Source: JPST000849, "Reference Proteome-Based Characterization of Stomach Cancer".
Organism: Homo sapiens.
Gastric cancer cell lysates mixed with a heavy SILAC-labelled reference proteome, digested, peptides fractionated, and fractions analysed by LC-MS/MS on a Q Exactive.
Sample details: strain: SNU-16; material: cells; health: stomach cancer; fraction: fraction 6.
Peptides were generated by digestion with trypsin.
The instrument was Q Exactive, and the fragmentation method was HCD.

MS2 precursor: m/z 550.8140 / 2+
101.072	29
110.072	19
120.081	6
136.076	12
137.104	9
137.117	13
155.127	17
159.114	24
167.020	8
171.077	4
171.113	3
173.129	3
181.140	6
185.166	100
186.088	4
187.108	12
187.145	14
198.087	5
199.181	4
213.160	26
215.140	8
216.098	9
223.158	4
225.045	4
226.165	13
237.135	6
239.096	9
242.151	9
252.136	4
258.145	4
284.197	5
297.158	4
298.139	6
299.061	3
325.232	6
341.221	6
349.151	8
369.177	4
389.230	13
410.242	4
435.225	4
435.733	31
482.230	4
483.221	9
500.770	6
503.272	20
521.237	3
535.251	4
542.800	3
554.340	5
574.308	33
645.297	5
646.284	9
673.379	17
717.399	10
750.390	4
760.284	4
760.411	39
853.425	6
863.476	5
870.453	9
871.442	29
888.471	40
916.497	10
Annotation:
| m/z | ion |
|---|---|
| 101.072 | immonium Q |
| 136.076 | immonium Y |
| 137.117 | y1-18 |
| 155.127 | y1 |
| 159.114 | internal SV-28 |
| 171.113 | internal VA |
| 185.166 | a2 |
| 186.088 | internal AN |
| 187.108 | internal SV |
| 198.087 | internal QS-18 |
| 213.160 | b2 |
| 216.098 | internal QS |
| 226.165 | y2 |
| 242.151 | internal IQ |
| 258.145 | internal SVA |
| 341.221 | b3 |
| 349.151 | internal ANY |
| 389.230 | y3 |
| 410.242 | b4-18 |
| 435.733 | y8-18^2 |
| 503.272 | y4 |
| 574.308 | y5 |
| 673.379 | y6 |
| 760.411 | y7 |
| 870.453 | y8-18 |
| 871.442 | y8-17 |
| 888.471 | y8 |
Sequences that fit:
1) VIQSVANYAK[Label:13C(6)15N(2)] (confident)
Modified residues: a heavy SILAC label on K10 | Molecular formula: C43[13C]6H81N11[15N]2O15 | Theoretical neutral mass: 1099.6117 Da | Explained intensity: 70% | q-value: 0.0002 | Protein: Cyclin-G-associated kinase (GAK, O14976) | Measured neutral mass: 1099.613 Da